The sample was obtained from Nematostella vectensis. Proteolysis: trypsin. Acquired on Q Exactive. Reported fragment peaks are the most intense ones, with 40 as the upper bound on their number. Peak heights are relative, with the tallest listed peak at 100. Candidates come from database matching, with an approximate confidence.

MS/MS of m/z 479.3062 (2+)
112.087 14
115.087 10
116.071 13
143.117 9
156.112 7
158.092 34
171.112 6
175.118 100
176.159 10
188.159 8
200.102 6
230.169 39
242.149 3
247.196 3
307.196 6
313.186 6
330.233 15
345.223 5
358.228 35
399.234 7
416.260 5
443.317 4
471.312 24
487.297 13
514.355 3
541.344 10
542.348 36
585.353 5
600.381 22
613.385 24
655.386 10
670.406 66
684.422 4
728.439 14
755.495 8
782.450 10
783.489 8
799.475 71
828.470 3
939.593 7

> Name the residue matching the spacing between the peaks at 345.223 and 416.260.
The residue mass of alanine (A) is 71.037, which matches the gap of 71.037.

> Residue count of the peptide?
Length: 7 residues.

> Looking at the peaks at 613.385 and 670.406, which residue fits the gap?
The spacing of 57.021 matches glycine (G), whose residue mass is 57.021.

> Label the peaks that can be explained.
112.087 = imm(R-NH3), 143.117 = internal GL-CO, 158.092 = y1-NH3, 171.112 = internal GL, 175.118 = y1, 200.102 = internal AAG, 230.169 = cleaved tag, 242.149 = internal AGL, 313.186 = internal LAAG, 330.233 = a1, 345.223 = y3, 358.228 = b1, 399.234 = y4-NH3, 416.260 = y4, 443.317 = a2, 471.312 = b2, 487.297 = y5, 514.355 = a3, 542.348 = b3, 600.381 = y6, 613.385 = b4, 670.406 = b5, 755.495 = a6, 783.489 = b6

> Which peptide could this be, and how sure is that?
[+229.1629]-QLAAGLR
Conf.: very high
Other candidates: none found